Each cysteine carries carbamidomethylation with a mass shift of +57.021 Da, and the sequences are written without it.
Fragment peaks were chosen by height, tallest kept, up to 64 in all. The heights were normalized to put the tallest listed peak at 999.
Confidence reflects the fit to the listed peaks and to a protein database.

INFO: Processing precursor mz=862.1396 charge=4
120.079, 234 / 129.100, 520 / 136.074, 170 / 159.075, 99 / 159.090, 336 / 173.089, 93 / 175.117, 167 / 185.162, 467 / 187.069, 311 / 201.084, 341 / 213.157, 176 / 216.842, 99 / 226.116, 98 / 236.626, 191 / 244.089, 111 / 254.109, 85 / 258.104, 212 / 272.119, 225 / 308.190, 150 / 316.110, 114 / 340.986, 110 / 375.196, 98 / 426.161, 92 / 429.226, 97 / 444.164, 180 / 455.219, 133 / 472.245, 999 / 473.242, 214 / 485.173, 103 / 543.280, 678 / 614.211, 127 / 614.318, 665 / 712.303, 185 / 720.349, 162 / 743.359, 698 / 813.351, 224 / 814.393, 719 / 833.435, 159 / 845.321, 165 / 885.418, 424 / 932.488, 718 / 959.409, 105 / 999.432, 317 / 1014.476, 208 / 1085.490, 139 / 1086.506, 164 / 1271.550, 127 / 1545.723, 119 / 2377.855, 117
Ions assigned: 120.079 (imm F); 159.075 (internal EG-28); 173.089 (internal EA-28); 175.117 (y(1)); 185.162 (a(2)); 187.069 (internal EG); 201.084 (internal EA); 213.157 (b(2)); 236.626 (y(4)^2); 244.089 (internal GEG); 254.109 (internal AEA-18); 258.104 (internal GEA); 272.119 (internal AEA); 316.110 (internal EEG); 375.196 (y(3)); 429.226 (b(4)); 455.219 (y(4)-17); 472.245 (y(4)); 543.280 (y(5)); 614.318 (y(6)); 743.359 (y(7)); 814.393 (y(8)); 833.435 (b(7)); 885.418 (y(9)); 932.488 (b(8)); 959.409 (b(17)^2); 1014.476 (y(10)); 1545.723 (b(13))
Candidate peptides: {"VIDTFEKVPEEEEGEGEAGEGEAEAAEAAPAER": "fairly high"}
Modifications: none
Theoretical neutral mass: 3444.5329 Da
Intensity explained: 69%
Source protein: Proteasome subunit alpha type-1-A (PAF1, P34066)
Protein positions: 231-263
Species: Arabidopsis thaliana
Measured neutral mass: 3444.529 Da
Order not fixed by the main ion series: V1-I2, D3-T4, F5-K7, P9-E13, G14-E17, A18-A23, A31-E32

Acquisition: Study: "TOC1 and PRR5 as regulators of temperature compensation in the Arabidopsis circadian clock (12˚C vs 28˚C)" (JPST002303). The material is from Arabidopsis thaliana. Peptides were produced with trypsin as the protease. Instrument: Orbitrap Exploris 480; fragmentation: HCD.